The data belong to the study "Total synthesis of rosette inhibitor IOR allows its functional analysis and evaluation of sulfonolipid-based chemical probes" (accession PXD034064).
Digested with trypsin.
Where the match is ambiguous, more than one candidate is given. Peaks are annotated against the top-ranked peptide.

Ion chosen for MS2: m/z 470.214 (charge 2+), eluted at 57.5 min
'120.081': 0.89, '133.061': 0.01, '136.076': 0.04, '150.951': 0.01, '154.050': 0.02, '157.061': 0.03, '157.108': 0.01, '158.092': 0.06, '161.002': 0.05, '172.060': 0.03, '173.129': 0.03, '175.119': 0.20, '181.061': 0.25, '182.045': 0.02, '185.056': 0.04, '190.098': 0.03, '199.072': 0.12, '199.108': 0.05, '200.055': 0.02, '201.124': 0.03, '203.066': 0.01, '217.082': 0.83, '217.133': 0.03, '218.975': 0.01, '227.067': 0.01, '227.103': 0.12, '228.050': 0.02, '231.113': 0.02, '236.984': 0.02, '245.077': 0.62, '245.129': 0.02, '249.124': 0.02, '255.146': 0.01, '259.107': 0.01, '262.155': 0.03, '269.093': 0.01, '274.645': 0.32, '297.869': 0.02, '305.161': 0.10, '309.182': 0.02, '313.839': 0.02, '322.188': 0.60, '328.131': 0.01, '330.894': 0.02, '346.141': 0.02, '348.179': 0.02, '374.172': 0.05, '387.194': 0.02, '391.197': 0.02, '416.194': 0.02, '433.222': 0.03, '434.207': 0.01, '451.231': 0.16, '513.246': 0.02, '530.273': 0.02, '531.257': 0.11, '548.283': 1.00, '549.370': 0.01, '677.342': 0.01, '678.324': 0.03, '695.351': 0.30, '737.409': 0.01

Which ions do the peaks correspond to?
y1 +R 175.119
y2 +F 322.188
y3 +E 451.231
y4 +P 548.283
y4²⁺ 274.645
y5 +F 695.351
y5²⁺ 348.179
b2 +DE 245.077
y1-H2O 157.108
y1-NH3 158.092
y2-NH3 305.161
y3-H2O 433.222
y3-NH3 434.207
y4-H2O 530.273
y4-NH3 531.257
y5-H2O 677.342
y5-NH3 678.324
b2-H2O 227.067
a2 217.082
int(PE-CO) 199.108
int(FP-CO) 217.133
int(PE) 227.103
int(FP) 245.129
int(EFP) 374.172
F immonium 120.081

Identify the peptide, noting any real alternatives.
  DEFPEFR	99%

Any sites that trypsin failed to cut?
No missed cleavages.